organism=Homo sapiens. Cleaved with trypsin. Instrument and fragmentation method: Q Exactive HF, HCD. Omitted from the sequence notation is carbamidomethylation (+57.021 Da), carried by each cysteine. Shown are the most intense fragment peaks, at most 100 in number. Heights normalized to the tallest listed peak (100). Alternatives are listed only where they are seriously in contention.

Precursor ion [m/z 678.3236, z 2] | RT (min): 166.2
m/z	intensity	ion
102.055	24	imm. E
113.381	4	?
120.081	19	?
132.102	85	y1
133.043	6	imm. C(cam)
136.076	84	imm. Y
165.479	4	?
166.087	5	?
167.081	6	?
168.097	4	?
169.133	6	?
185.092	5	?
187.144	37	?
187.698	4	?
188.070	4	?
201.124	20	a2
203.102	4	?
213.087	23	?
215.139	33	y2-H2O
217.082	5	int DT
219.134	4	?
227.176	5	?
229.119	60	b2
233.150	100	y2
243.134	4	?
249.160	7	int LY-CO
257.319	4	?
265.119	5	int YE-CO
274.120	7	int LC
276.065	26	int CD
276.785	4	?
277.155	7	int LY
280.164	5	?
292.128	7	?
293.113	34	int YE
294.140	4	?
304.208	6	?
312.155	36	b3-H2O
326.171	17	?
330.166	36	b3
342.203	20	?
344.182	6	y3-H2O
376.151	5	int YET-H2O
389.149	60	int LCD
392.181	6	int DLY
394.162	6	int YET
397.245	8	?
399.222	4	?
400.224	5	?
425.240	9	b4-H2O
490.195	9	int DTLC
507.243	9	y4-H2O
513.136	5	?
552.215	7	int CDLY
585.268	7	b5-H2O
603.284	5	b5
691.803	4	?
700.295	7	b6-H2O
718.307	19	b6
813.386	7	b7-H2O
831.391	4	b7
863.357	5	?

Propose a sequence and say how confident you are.
LDTLCDLYETL
Certainty: confident, 99%

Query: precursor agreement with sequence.
Taking 678.3236 as the calculated m/z, the error equals 0.0 ppm.